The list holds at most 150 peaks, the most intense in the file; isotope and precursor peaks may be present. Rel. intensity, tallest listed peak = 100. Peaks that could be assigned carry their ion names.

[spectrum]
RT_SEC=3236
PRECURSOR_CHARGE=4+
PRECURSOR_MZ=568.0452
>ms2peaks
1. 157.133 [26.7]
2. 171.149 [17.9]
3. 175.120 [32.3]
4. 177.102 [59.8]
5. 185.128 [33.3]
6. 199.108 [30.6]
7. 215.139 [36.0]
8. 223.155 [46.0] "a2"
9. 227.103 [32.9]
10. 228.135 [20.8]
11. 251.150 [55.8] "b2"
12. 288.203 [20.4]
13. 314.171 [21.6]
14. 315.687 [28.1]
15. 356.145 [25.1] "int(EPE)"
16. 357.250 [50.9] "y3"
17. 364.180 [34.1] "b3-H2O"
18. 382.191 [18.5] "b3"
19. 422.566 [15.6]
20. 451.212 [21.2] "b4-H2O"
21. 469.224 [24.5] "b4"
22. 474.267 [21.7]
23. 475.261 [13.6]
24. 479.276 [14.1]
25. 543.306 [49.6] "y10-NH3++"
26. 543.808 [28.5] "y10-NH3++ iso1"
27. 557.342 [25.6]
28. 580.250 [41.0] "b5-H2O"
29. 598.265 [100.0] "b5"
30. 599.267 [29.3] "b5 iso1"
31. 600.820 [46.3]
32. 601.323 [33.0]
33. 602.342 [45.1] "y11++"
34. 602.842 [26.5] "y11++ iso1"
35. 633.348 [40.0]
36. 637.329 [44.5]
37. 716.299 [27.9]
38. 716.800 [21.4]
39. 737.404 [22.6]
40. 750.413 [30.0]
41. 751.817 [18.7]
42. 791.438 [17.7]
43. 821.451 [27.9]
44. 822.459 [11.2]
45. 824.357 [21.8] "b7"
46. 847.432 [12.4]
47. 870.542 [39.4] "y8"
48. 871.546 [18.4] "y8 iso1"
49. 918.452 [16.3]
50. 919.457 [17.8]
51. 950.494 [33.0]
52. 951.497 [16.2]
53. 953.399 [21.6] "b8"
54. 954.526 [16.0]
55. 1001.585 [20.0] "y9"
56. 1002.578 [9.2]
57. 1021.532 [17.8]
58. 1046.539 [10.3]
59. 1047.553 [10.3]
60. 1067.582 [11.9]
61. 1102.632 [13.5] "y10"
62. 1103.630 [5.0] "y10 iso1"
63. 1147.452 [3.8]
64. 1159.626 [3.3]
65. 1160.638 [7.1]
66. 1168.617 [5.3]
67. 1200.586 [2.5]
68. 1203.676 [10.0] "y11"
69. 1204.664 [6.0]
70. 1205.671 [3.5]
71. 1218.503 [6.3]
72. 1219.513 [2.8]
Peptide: HIMSEPEEITTMSGQKLPLK
Confidence: 0.99
Error: +1.0 ppm
Cleavages seen: 11 of 19
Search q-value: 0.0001
Protein: Cleavage and polyadenylation specificity factor subunit 3 (Cpsf3, Q9QXK7)
Species: Mus musculus
Observed mass: 2268.152 Da
Order taken from the database: H1-I2, P6-E7, S13-L17, P18-K20

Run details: Sample: Mus musculus. Sample details: material: nuclear extract; extract: GFP-trap immunoprecipitate. Proteolytic enzyme: trypsin. Peptides were fragmented with HCD and the spectra were recorded on Q Exactive HF-X.